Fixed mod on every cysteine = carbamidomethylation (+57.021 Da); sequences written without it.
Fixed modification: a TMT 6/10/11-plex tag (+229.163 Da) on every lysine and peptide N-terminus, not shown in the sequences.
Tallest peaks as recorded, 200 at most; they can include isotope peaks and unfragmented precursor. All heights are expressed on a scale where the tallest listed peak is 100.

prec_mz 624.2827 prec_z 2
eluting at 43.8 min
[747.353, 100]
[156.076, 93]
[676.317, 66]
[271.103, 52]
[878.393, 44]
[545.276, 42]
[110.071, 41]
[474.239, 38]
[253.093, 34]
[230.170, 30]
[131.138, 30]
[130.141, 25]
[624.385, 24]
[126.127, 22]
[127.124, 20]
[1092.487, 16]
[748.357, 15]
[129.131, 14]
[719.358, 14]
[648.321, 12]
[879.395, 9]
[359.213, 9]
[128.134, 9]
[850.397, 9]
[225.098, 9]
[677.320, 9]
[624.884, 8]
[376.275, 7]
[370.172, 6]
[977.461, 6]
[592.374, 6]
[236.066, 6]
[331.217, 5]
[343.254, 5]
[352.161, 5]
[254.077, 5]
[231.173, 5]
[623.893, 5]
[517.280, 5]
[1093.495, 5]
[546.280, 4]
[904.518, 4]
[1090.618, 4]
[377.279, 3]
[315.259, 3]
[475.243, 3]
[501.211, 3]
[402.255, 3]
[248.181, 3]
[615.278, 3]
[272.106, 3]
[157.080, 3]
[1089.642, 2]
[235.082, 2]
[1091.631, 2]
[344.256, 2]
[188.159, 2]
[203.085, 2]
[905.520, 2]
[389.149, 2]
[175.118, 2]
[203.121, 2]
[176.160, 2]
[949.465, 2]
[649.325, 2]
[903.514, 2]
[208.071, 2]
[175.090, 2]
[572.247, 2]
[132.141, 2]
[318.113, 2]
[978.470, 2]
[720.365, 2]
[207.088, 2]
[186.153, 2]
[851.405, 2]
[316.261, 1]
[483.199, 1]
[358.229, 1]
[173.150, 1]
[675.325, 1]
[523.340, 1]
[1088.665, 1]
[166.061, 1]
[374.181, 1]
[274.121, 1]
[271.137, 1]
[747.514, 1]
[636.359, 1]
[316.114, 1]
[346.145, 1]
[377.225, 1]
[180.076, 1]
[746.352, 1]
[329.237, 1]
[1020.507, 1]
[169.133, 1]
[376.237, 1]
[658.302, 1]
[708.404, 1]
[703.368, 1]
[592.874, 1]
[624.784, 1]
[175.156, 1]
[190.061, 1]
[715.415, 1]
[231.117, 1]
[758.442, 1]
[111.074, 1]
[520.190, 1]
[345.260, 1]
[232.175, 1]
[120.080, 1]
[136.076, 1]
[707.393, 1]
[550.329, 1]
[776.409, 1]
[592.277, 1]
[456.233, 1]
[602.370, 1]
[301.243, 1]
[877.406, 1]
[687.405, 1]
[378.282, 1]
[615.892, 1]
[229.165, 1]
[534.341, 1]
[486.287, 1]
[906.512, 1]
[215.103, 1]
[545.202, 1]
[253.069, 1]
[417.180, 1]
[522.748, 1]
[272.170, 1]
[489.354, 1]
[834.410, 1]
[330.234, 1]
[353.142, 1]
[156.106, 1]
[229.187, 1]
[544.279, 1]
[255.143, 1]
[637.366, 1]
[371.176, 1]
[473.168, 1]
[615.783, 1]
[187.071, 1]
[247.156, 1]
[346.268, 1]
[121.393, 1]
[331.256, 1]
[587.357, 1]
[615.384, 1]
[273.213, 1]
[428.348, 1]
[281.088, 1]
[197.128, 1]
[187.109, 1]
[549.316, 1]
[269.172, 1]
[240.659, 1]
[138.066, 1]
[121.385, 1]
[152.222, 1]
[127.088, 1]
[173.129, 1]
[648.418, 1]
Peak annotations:
  156.076 y(1) +H
  271.103 y(2) +D
  370.172 y(3) +V
  501.211 y(4) +M
  572.247 y(5) +A
  359.213 b(1) +E
  474.239 b(2) +D
  545.276 b(3) +A
  676.317 b(4) +M
  747.353 b(5) +A
  878.393 b(6) +M
  977.461 b(7) +V
  1092.487 b(8) +D
  138.066 y(1)-H2O
  253.093 y(2)-H2O
  352.161 y(3)-H2O
  483.199 y(4)-H2O
  456.233 b(2)-H2O
  658.302 b(4)-H2O
  331.217 a(1)
  517.280 a(3)
  648.321 a(4)
  719.358 a(5)
  850.397 a(6)
  949.465 a(7)
  615.278 precursor-H2O 2+
  175.090 AM-CO internal
  187.071 DA internal
  187.109 VD-CO internal
  203.085 AM internal
  203.121 MV-CO internal
  215.103 VD internal
  231.117 MV internal
  274.121 AMA internal
  318.113 DAM internal
  346.145 MVD internal
  389.149 DAMA internal
  417.180 AMVD internal
  110.071 imm(H)
  230.170 intact tag
  126.127 tag reporter
  127.124 tag reporter
  128.134 tag reporter
  129.131 tag reporter
  130.141 tag reporter
  131.138 tag reporter
  111.074 imm(H) 13C
  132.141 tag reporter 13C
  157.080 y(1) 13C
  231.173 intact tag 13C
  232.175 intact tag 13C2
  272.106 y(2) 13C
  371.176 y(3) 13C
  475.243 b(2) 13C
  546.280 b(3) 13C
  615.783 precursor-H2O 2+ 13C
  649.325 a(4) 13C
  677.320 b(4) 13C
  720.365 a(5) 13C
  748.357 b(5) 13C
  851.405 a(6) 13C
  879.395 b(6) 13C
  978.470 b(7) 13C
  1093.495 b(8) 13C
Suggested sequence: EDAMAMVDH
P(correct): 0.99
Modifications: only the fixed ones | Chemical formula: C48[13C]4H83N12[15N]O18S2 | Matched intensity: 82% | Backbone bonds with an ion: 8 of 8 | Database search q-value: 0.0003 | Cleavage: one end was not made by the enzyme

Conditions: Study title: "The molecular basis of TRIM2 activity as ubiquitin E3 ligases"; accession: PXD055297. The study's record names Homo sapiens and Mus musculus. The sample: method: TMT isobaric labelling, high pH reversed-phase fractionation, nanoLC-MS/MS DDA; fraction: fraction 3. Enzyme used for proteolysis: trypsin. These are HCD spectra.